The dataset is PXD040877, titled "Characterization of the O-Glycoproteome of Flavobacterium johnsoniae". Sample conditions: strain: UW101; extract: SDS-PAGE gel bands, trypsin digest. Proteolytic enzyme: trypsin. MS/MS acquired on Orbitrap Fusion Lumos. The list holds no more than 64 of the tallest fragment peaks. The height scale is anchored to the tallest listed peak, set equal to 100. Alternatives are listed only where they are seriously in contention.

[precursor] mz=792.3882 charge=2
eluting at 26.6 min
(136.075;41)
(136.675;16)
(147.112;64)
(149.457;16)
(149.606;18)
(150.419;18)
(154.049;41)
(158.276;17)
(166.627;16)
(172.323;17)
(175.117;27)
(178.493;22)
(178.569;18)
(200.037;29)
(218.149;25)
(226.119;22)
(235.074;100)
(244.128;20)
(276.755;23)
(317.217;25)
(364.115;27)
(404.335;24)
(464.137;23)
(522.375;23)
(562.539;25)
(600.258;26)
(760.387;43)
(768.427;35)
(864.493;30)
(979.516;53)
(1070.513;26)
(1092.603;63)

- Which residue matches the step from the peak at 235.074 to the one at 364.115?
  The two peaks differ by 129.041; this matches glutamate (E), residue mass 129.043.

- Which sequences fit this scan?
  {"SM[Oxidation]EQLDLNYKQAK": "99%"}

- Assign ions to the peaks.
  imm. Y 136.08
y(1) 147.11
y(2) 218.15
b(2) 235.07
b(3) 364.12
precursor-CH4SO 2+ 760.39
y(7) 864.49
y(8) 979.52
y(9) 1092.60